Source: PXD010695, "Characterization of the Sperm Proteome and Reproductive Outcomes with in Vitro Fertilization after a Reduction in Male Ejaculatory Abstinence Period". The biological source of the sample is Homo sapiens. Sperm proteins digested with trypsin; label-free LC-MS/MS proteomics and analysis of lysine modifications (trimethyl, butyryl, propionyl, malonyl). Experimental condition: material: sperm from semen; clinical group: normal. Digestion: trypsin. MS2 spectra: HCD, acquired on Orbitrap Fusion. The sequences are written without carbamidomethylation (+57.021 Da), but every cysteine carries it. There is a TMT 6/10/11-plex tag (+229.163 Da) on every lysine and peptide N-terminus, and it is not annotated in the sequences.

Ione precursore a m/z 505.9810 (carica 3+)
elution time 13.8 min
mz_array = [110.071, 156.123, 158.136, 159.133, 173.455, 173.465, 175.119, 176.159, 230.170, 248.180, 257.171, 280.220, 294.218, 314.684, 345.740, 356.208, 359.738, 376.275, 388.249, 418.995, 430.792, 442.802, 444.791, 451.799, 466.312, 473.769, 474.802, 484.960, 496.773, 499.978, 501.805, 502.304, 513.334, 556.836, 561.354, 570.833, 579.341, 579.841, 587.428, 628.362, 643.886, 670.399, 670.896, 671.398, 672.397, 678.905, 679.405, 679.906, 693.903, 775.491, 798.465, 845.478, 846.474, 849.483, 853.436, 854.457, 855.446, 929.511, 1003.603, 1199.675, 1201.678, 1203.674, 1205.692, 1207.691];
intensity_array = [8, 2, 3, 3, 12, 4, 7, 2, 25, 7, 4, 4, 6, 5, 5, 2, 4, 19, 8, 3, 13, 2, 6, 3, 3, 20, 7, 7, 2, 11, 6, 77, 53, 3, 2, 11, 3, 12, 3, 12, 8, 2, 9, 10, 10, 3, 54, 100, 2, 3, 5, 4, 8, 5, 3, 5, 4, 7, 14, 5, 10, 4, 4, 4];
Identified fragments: 376.28 -> y(1) +K; 513.33 -> y(2) +H; 257.17 -> y(2)++; 628.36 -> y(3) +D; 314.68 -> y(3)++; 798.47 -> y(5) +GI; 929.51 -> y(6) +M; 587.43 -> b(1) +K; 294.22 -> b(1)++; 359.74 -> b(2)++ +M; 775.49 -> b(3) +G; 388.25 -> b(3)++; 444.79 -> b(4)++ +I; 1003.60 -> b(5) +D; 502.30 -> b(5)++; 570.83 -> b(6)++ +H; 499.98 -> parent-H2O+++; 110.07 -> immonium H; 230.17 -> whole tag
Proposed peptides: {"KMGIDHK": 0.99}
Share of listed intensity explained: 42% | Cleavages seen: 6 of 6 | Protein: RNA-splicing ligase RtcB homolog (RTCB, Q9Y3I0) | Location: 245-251 | Neutral mass: 1514.921 Da | Order taken from the database: none